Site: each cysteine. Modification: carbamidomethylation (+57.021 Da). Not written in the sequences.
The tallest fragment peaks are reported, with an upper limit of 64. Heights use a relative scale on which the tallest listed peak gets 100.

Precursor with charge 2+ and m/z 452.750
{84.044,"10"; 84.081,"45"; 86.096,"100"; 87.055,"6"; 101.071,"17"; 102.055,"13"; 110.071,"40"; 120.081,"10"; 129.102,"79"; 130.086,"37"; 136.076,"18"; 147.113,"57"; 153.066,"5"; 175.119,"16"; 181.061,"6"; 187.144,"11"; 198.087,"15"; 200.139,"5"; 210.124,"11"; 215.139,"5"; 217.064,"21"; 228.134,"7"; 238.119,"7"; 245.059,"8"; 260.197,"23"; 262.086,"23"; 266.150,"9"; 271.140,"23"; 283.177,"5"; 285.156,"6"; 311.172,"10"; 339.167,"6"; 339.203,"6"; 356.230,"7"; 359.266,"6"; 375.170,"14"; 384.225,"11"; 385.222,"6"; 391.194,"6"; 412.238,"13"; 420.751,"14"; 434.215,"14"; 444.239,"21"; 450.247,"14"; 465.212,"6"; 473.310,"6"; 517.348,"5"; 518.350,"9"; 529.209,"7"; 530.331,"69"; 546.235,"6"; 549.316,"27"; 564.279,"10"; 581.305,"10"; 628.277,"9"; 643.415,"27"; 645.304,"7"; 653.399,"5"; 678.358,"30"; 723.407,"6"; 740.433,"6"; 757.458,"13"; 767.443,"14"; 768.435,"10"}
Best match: M[Oxidation]NIGNVIK
Conf.: 0.99
Modifications: oxidation on M1
Share of listed intensity explained: 63%
Bonds covered: 7 of 7
Explained peaks: 147.113 = y1 | 260.197 = y2 | 359.266 = y3 | 473.310 = y4 | 530.331 = y5 | 643.415 = y6 | 757.458 = y7 | 262.086 = b2 | 375.170 = b3 | 546.235 = b5 | 645.304 = b6 | 129.102 = y1-H2O | 130.086 = y1-NH3 | 740.433 = y7-NH3 | 198.087 = b2-CH4SO | 245.059 = b2-NH3 | 311.172 = b3-CH4SO | 529.209 = b5-NH3 | 581.305 = b6-CH4SO | 628.277 = b6-NH3 | 420.751 = precursor-CH4SO++ | 444.239 = precursor-NH3++ | 200.139 = internal-NI-CO | 228.134 = internal-NI | 271.140 = internal-GNV | 285.156 = internal-NIG | 384.225 = internal-IGNV | 84.081 = immonium K-NH3 | 86.096 = immonium L/I | 87.055 = immonium N | 385.222 = internal-IGNV 13C

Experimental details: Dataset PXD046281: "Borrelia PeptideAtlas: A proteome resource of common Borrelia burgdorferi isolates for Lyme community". This one is from Borreliella burgdorferi. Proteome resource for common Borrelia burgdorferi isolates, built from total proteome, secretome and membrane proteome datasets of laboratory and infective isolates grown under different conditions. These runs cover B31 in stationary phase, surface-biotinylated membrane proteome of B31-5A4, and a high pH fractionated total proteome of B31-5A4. Conditions of this sample: run type: fraction series; strain: B31-5A4; extract: total proteome, high pH reversed-phase fractionation; fraction: fraction 1.